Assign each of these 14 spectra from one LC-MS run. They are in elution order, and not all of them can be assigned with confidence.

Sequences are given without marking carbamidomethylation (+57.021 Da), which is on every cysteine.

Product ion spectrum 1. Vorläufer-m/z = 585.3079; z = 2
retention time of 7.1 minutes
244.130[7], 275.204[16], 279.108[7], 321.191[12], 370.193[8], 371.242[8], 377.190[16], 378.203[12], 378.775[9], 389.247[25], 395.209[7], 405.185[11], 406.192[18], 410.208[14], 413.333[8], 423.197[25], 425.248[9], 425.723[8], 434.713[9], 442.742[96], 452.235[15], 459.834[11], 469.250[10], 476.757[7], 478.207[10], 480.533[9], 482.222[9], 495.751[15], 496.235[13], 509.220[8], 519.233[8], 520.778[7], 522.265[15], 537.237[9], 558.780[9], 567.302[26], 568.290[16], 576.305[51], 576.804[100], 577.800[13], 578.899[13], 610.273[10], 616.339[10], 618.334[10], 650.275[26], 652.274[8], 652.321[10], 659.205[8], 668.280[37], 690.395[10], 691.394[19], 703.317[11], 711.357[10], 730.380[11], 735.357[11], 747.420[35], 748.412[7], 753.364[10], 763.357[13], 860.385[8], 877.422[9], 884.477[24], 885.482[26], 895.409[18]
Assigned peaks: 275.204 (y2) | 389.247 (y3) | 690.395 (y6) | 747.420 (y7) | 884.477 (y8) | 442.742 (y8(2+)) | 520.778 (y10(2+)) | 423.197 (b4) | 537.237 (b6) | 668.280 (b7) | 895.409 (b9) | 371.242 (y3-H2O) | 616.339 (y5-NH3) | 730.380 (y7-NH3) | 405.185 (b4-H2O) | 519.233 (b6-H2O) | 650.275 (b7-H2O) | 763.357 (b8-H2O) | 576.305 (p-H2O(2+)) | 576.804 (p-NH3(2+)) | 885.482 (y8 isotope)
Potential peptides:
  EGVHGGMINKK - confident, 99%

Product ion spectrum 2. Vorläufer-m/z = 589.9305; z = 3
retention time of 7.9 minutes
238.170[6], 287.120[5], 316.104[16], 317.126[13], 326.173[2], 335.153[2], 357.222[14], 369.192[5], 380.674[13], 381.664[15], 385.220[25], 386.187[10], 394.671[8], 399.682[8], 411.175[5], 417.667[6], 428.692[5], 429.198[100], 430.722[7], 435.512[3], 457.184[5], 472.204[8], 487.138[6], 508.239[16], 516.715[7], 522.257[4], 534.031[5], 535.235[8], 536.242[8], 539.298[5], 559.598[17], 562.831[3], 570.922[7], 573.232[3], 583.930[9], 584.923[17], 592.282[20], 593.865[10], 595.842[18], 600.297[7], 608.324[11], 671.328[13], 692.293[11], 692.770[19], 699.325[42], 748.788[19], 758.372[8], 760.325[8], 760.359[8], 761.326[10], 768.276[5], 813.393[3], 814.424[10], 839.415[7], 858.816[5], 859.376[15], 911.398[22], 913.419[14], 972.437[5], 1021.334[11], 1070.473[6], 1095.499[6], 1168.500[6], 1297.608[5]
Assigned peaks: 335.153 (y2) | 472.204 (y3) | 600.297 (y4) | 760.325 (y5) | 380.674 (y5(2+)) | 429.198 (y6(2+)) | 535.235 (y8(2+)) | 692.293 (y11(2+)) | 385.220 (b3) | 539.298 (b5) | 699.325 (b6) | 911.398 (b8) | 1168.500 (b10) | 238.170 (b2-H2O) | 522.257 (b5-NH3) | 357.222 (a3) | 671.328 (a6) | 583.930 (p-H2O(3+)) | 326.173 (int(VEP)) | 386.187 (int(PCK))
Potential peptides:
  RVEPGCPDPCKHCR - confident, 99%

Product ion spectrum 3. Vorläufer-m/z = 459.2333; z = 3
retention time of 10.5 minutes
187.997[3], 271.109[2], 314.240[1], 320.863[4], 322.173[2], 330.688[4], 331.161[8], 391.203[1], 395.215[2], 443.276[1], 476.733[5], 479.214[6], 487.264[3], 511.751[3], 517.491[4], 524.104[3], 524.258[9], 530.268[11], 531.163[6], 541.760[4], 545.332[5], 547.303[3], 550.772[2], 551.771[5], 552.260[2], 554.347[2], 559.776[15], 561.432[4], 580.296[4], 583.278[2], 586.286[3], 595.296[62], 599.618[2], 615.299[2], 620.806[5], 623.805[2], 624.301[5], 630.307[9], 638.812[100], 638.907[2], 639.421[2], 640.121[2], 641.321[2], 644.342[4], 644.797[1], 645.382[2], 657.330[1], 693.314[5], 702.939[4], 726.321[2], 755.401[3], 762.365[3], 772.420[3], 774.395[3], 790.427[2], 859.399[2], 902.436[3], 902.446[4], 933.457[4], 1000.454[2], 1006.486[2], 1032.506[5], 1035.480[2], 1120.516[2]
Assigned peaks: 395.215 (y6(2+)) | 524.258 (y8(2+)) | 559.776 (y9(2+)) | 595.296 (y10(2+)) | 638.812 (y11(2+)) | 530.268 (y4-NH3) | 550.772 (y9-H2O(2+)) | 586.286 (y10-H2O(2+))
Potential peptides:
  VSAAEEELRESR - confident, 99%

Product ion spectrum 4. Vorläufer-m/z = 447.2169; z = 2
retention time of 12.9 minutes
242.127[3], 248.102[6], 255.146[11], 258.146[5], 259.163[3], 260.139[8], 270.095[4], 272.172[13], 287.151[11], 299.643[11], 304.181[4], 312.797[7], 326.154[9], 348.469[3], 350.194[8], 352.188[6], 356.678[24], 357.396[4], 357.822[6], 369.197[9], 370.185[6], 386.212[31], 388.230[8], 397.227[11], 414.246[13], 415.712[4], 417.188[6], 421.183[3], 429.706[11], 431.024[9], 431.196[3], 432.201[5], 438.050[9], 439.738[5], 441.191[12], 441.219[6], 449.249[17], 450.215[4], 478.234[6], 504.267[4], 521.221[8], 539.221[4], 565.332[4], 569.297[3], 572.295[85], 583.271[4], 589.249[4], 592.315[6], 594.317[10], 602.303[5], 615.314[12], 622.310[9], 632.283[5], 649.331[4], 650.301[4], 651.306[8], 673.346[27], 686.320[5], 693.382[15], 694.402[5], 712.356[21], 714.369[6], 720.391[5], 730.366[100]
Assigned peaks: 272.172 (y2) | 386.212 (y3) | 572.295 (y4) | 673.346 (y5) | 730.366 (y6) | 255.146 (y2-NH3) | 712.356 (y6-H2O) | 356.678 (y6-H2O(2+))
Potential peptides:
  YGTWNPR - confident, 99%

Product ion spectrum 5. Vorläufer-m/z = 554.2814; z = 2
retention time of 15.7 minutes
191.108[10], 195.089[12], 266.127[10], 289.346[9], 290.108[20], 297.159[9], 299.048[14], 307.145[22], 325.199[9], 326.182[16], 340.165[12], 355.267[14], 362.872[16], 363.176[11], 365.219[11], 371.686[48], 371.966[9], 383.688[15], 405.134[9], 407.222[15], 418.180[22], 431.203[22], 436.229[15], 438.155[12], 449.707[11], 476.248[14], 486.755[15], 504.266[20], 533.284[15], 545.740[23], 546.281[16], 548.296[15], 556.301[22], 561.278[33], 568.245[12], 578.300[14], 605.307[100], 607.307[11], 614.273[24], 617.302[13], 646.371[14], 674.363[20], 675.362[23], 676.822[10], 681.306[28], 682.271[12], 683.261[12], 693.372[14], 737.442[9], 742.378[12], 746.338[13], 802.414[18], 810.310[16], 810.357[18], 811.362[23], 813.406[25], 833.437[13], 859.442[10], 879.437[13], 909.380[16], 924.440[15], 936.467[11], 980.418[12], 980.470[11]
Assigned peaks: 681.306 (y5) | 810.357 (y6)
Potential peptides:
  ALLEM(+15.99)QQMK - tentative, 45%
  ALLEMQQM(+15.99)K - tentative, 45%

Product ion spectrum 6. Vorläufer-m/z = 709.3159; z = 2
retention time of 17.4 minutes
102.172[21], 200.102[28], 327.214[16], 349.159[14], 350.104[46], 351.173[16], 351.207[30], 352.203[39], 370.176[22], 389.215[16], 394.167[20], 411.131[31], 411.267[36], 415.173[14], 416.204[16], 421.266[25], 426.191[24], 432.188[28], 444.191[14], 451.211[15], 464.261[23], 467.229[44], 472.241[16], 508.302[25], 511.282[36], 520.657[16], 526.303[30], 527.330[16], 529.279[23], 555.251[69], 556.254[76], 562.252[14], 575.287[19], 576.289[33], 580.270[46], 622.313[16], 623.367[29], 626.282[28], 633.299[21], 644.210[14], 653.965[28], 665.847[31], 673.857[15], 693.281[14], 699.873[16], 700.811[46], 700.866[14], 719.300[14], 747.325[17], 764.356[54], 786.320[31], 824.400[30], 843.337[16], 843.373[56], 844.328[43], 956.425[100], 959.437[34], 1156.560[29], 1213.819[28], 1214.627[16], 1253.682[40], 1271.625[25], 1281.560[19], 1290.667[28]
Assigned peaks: 555.251 (y5) | 626.282 (y6) | 786.320 (y7) | 843.337 (y8) | 956.425 (y9) | 575.287 (b5) | 444.191 (b4-H2O)
Potential peptides:
  M(+15.99)NSLLGCAPSQHS - confident, 99%

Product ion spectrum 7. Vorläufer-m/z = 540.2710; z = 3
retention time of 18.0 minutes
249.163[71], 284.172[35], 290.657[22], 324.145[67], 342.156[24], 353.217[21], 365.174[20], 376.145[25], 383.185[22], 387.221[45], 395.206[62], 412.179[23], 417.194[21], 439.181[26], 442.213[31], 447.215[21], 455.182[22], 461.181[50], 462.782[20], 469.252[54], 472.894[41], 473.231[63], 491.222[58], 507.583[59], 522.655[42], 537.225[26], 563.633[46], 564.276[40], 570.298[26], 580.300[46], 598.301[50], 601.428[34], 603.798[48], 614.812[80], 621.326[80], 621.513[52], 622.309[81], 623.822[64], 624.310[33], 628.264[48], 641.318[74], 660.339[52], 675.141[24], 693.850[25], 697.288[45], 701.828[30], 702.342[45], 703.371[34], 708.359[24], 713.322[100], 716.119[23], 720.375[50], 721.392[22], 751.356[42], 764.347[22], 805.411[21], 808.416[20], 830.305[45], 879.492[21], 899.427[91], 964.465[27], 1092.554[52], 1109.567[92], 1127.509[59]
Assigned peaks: 284.172 (y2) | 469.252 (y4) | 598.301 (y5) | 713.322 (y6) | 899.427 (y8) | 1109.567 (y10) | 623.822 (y11(2+)) | 720.375 (b6) | 395.206 (y3-NH3) | 614.812 (y11-H2O(2+)) | 751.356 (y13-H2O(2+)) | 641.318 (int(PLSVDE))
Potential peptides:
  VSWHPLSVDEGQHK - confident, 99%

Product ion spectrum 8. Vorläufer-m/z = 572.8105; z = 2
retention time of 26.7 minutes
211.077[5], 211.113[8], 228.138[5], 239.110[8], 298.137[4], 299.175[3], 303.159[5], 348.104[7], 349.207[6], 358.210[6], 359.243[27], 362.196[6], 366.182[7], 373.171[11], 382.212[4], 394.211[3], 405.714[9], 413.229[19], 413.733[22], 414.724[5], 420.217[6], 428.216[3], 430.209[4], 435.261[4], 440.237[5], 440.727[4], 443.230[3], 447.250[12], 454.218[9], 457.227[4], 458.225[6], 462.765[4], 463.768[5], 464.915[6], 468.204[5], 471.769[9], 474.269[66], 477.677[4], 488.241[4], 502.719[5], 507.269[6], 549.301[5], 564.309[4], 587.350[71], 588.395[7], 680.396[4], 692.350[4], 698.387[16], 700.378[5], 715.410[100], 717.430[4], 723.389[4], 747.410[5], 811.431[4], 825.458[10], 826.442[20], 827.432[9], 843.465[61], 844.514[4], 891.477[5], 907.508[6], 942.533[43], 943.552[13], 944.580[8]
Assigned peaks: 359.243 (y3) | 474.269 (y4) | 587.350 (y5) | 715.410 (y6) | 358.210 (y6(2+)) | 843.465 (y7) | 942.533 (y8) | 471.769 (y8(2+)) | 430.209 (b4) | 698.387 (y6-NH3) | 349.207 (y6-H2O(2+)) | 825.458 (y7-H2O) | 826.442 (y7-NH3) | 413.229 (y7-H2O(2+)) | 462.765 (y8-H2O(2+)) | 428.216 (int(QLDA))
Potential peptides:
  AMVQQLDALR - confident, 99%

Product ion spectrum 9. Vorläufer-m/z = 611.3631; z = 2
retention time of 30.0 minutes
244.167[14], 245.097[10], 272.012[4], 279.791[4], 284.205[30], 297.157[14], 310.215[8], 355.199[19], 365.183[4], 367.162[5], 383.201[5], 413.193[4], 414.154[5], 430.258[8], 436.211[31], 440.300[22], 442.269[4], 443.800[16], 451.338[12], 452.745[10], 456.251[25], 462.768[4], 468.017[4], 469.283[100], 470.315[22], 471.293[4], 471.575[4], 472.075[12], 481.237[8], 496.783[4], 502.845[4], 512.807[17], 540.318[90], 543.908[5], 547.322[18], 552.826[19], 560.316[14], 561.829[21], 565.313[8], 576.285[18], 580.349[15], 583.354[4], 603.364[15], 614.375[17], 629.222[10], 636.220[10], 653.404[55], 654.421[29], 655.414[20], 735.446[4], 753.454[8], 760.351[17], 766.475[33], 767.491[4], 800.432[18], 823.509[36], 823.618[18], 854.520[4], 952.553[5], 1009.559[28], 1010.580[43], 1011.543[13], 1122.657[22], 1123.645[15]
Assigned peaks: 244.167 (y2) | 469.283 (y4) | 540.318 (y5) | 653.404 (y6) | 823.509 (y8) | 952.553 (y9) | 1122.657 (y11) | 561.829 (y11(2+)) | 456.251 (b5) | 753.454 (b8) | 355.199 (y3-NH3) | 496.783 (y10-NH3(2+)) | 552.826 (y11-H2O(2+)) | 735.446 (b8-H2O) | 297.157 (int(APQ))
Potential peptides:
  VLGEGLLAPQPK - confident, 99%

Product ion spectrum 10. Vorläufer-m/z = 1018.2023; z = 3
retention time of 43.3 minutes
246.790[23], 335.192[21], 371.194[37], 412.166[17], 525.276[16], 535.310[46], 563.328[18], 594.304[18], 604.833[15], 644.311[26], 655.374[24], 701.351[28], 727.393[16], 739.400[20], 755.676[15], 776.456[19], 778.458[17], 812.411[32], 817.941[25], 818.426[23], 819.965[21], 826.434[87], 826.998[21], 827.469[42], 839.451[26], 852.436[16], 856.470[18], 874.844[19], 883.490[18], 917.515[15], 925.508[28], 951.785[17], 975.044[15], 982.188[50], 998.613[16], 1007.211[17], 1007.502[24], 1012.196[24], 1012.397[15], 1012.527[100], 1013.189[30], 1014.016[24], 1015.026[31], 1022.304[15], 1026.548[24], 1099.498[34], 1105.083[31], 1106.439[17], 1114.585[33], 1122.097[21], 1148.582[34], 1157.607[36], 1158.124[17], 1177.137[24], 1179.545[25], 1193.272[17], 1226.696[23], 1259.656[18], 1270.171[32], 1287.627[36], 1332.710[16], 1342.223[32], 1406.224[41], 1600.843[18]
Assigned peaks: 335.192 (y3) | 535.310 (y5) | 739.400 (y7) | 826.434 (y8) | 925.508 (y9) | 1026.548 (y10) | 1287.627 (y12) | 644.311 (y12(2+)) | 1600.843 (y15) | 1007.502 (y19(2+)) | 1406.224 (y27(2+)) | 371.194 (b3) | 812.411 (b8) | 883.490 (b17(2+)) | 1014.016 (b19(2+)) | 1157.607 (b22(2+)) | 1259.656 (b24(2+)) | 1332.710 (y26-H2O(2+)) | 817.941 (b16-H2O(2+)) | 818.426 (b16-NH3(2+)) | 1105.083 (b21-H2O(2+)) | 1148.582 (b22-H2O(2+)) | 1012.196 (p-H2O(3+)) | 1012.527 (p-NH3(3+))
Potential peptides:
  LQESGPSLVKPSQTLSLTCTVSGFSLTSK - fairly confident, 90%

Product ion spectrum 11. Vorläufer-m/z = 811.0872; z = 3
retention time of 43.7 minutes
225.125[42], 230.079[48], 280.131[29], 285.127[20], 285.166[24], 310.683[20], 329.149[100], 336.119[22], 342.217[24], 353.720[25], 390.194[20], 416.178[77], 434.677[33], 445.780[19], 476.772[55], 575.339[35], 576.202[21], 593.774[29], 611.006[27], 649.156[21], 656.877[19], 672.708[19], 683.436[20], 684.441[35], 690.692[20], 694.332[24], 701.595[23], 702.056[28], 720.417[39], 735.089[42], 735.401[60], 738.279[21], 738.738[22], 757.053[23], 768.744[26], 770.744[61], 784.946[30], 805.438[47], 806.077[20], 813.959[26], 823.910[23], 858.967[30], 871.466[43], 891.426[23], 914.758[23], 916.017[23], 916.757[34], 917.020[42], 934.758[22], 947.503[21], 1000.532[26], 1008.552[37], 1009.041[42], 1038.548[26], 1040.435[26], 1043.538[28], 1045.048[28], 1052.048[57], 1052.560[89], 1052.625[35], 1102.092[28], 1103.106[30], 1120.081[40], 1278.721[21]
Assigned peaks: 683.436 (y6) | 342.217 (y6(2+)) | 476.772 (y9(2+)) | 720.417 (y13(2+)) | 784.946 (y14(2+)) | 1008.552 (y17(2+)) | 1052.048 (y18(2+)) | 230.079 (b2) | 329.149 (b3) | 416.178 (b4) | 1043.538 (y18-NH3(2+)) | 1120.081 (b20-H2O(2+))
Potential peptides:
  NDVSWNFEKFLVGPDGVPVRR - fairly confident, 90%

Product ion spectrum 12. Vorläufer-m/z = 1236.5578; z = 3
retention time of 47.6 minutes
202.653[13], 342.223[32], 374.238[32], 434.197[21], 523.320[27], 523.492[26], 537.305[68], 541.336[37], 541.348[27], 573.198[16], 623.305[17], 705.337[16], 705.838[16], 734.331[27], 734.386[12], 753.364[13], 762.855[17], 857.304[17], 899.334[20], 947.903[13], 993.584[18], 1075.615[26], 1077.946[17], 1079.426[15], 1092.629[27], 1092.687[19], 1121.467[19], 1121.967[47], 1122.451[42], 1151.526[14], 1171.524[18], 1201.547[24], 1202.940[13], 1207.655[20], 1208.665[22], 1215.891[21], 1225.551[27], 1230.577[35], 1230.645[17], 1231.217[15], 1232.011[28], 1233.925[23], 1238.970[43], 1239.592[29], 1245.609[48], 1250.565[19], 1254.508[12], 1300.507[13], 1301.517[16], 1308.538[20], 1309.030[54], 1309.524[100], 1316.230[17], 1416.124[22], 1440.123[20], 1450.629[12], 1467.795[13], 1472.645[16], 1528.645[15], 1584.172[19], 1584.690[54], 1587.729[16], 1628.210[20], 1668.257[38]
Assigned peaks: 374.238 (y3) | 537.305 (y4) | 1245.609 (y10) | 623.305 (y10(2+)) | 1077.946 (y19(2+)) | 1121.467 (y20(2+)) | 1308.538 (y23(2+)) | 1584.172 (y28(2+)) | 541.336 (b5) | 993.584 (b9) | 1092.629 (b10) | 1207.655 (b11) | 947.903 (y17-NH3(2+)) | 523.320 (b5-H2O) | 1075.615 (b10-NH3) | 1230.577 (p-H2O(3+)) | 1121.967 (y20(2+) isotope) | 1208.665 (b11 isotope) | 1309.030 (y23(2+) isotope) | 1309.524 (y23(2+) 2nd isotope)
Potential peptides:
  LLNLSPQNLVDCVSENDGCGGGYM(+15.99)TNAFQYVQK - fairly confident, 90%

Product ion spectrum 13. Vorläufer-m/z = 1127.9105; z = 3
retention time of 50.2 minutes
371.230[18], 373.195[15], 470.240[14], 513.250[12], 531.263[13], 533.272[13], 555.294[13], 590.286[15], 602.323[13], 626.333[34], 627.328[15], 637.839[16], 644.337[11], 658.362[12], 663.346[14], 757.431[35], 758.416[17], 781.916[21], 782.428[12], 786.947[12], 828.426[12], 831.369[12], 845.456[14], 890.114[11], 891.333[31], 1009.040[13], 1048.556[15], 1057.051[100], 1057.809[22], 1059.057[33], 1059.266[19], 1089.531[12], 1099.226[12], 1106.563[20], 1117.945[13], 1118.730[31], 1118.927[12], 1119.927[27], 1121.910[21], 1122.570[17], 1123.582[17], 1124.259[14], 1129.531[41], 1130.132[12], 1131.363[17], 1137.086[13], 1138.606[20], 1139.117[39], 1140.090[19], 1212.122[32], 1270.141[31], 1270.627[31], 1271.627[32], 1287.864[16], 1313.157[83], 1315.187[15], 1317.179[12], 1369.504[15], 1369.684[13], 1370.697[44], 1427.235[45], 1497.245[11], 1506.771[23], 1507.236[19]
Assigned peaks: 602.323 (y5) | 637.839 (y12(2+)) | 1057.051 (y20(2+)) | 1138.606 (y21(2+)) | 1212.122 (y22(2+)) | 1313.157 (y24(2+)) | 1369.684 (y25(2+)) | 371.230 (b4) | 531.263 (b5) | 644.337 (b6) | 757.431 (b7) | 1106.563 (b10) | 1129.531 (y11-NH3) | 1048.556 (y20-NH3(2+)) | 1497.245 (y27-H2O(2+)) | 513.250 (b5-H2O) | 626.333 (b6-H2O) | 1121.910 (p-H2O(3+)) | 1139.117 (y21(2+) isotope)
Potential peptides:
  ATVVCLISDFYPGSVNVVWKADGSTINQNVK - fairly confident, 90%

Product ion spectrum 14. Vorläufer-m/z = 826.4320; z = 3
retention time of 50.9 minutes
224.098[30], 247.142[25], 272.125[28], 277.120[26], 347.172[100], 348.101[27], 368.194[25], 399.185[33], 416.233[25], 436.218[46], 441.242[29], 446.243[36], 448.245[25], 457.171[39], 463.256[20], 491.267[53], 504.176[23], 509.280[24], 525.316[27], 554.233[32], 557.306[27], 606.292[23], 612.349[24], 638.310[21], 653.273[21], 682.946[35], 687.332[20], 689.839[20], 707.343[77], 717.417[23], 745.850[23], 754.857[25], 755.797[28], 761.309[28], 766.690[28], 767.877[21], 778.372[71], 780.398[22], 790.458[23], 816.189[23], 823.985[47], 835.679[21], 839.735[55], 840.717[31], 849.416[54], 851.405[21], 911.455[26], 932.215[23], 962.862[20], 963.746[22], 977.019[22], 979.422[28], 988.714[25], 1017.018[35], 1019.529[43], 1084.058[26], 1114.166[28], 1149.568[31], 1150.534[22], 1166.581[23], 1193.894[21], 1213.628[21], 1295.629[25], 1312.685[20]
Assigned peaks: 491.267 (y4) | 606.292 (y5) | 707.343 (y6) | 778.372 (y7) | 849.416 (y8) | 1019.529 (y10) | 1166.581 (y11) | 1295.629 (y12) | 911.455 (y18(2+)) | 347.172 (b3) | 446.243 (b4) | 1149.568 (y11-NH3)
Potential peptides:
  AQFVPLPGSVSVEFAVAATDCIAK - fairly confident, 90%

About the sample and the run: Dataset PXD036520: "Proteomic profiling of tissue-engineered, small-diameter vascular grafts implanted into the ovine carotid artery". The sample was prepared from Ovis aries. Digestion of the proteins employed trypsin. Data acquired on timsTOF Pro.